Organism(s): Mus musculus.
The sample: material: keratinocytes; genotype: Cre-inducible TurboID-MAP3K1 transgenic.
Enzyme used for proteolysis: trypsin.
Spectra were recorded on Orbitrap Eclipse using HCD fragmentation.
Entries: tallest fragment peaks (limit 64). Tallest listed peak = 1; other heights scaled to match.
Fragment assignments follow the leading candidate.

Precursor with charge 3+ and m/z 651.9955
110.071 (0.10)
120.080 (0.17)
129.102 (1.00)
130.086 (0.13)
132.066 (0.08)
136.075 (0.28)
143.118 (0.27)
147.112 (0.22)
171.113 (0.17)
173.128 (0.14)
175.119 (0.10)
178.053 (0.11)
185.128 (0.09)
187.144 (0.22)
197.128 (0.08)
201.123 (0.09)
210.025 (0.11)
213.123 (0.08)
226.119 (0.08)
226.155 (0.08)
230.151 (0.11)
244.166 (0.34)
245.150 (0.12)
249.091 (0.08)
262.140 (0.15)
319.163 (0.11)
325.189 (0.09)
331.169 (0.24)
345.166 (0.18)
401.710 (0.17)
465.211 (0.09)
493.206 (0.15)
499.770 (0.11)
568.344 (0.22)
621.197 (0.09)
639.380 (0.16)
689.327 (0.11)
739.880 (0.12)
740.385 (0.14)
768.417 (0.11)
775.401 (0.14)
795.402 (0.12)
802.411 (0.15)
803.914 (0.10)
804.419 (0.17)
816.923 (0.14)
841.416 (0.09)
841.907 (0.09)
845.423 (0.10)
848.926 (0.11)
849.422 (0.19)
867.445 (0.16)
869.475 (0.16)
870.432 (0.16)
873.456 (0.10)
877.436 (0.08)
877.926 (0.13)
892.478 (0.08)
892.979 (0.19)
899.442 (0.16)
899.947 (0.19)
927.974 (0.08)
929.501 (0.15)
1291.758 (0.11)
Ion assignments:
- y1-H2O, 129.102
- y1-NH3, 130.086
- Y immonium, 136.075
- y1, 147.112
- a2, 173.128
- b2, 201.123
- y2, 262.140
- y12++, 739.880
- y12++ M+1, 740.385
- y13-NH3++, 795.402
- y13++, 803.914
- y13++ M+1, 804.419
- y14++, 877.436
Match: VTM[+15.9949]QNLND[+57.0215]RLASYLDK (0.20) / VTM[+15.9949]QNLNDRLASYLD[+57.0215]K (0.15)
Observed mass: 1952.965 Da